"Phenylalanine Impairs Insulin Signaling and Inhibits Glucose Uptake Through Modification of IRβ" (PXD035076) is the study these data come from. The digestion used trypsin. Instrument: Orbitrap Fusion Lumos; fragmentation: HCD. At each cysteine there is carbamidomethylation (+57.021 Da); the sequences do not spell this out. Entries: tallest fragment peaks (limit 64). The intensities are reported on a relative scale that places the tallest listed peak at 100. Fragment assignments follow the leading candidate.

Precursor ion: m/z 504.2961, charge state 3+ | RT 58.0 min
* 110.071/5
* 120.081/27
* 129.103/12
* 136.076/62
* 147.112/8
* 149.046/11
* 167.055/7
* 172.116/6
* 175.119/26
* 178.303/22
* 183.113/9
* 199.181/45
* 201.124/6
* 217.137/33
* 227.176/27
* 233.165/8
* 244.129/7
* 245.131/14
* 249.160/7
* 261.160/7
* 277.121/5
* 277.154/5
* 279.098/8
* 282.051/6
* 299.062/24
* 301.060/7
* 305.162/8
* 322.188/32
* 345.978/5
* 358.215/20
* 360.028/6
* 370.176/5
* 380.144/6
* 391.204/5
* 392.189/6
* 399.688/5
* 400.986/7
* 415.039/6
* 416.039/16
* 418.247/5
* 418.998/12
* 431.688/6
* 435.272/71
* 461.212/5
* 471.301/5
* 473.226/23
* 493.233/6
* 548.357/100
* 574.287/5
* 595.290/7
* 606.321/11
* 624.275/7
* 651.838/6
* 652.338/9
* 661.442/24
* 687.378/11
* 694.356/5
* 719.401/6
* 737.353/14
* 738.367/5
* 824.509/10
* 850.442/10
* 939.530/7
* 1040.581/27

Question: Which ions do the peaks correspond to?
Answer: 120.08 -> imm. F, 136.08 -> imm. Y, 175.12 -> y(1), 199.18 -> a(2), 217.14 -> internal IM-CO, 227.18 -> b(2), 233.17 -> internal LF-CO, 245.13 -> internal IM, 249.16 -> internal YL-CO, 261.16 -> internal LF, 277.15 -> internal YL, 279.10 -> internal DY, 305.16 -> y(2)-NH3, 322.19 -> y(2), 358.22 -> b(3), 380.14 -> internal TDY, 418.25 -> y(3)-NH3, 435.27 -> y(3), 471.30 -> b(4), 493.23 -> internal ITDY, 548.36 -> y(4), 661.44 -> y(5), 687.38 -> b(6), 824.51 -> y(6), 850.44 -> b(7), 939.53 -> y(7), 1040.58 -> y(8)

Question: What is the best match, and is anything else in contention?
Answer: LIMITDYLLLFR
Match confidence: secure
Other contenders: -

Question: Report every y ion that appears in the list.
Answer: y1, y2, y3, y4, y5, y6, y7 and y8.